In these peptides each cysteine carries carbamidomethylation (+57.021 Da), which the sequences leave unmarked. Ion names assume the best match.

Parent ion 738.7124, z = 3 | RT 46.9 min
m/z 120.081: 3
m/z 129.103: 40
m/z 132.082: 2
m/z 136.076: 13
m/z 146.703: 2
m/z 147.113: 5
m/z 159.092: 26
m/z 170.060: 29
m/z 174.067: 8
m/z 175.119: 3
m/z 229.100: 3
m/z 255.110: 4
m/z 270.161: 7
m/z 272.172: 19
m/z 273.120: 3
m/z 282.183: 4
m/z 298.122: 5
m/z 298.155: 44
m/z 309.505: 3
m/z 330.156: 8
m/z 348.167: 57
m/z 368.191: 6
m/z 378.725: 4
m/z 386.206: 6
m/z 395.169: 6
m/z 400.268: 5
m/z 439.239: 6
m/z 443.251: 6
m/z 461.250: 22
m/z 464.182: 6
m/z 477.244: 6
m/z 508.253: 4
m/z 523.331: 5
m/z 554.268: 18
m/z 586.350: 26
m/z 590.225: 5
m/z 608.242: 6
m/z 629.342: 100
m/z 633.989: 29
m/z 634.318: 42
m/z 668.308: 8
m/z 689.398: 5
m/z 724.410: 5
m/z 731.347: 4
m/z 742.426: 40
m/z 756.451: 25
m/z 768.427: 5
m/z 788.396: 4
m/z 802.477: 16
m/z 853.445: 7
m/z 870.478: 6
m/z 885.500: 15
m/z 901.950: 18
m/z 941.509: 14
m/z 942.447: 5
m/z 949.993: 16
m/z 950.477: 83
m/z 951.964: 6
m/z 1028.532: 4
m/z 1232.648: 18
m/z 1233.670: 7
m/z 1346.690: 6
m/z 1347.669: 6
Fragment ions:
136.08 imm Y
159.09 imm W
175.12 y1
272.17 y2
298.16 b2-NH3
378.73 y6++
400.27 y3
439.24 internal-PPMI
443.25 y7++
554.27 internal-PPMID
586.35 y4
633.99 y16+++
634.32 y16+++ isotope
668.31 internal-PPMIDN
756.45 y6
885.50 y7
901.95 y15++
950.48 y16++
1232.65 y10
1346.69 y11
Proposed peptides:
1. WKPPMIDNPSYQ[+0.9840]GIWKPR	99%
PTMs: deamidation on Q12; Elemental formula: C104H152N26O26S; Precursor error: +2.8 ppm; Intensity explained: 45%; Organism: Homo sapiens; Neutral mass: 2213.115 Da

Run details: Species sampled: Homo sapiens. Proteolytic enzyme: trypsin. The fragmentation method was HCD.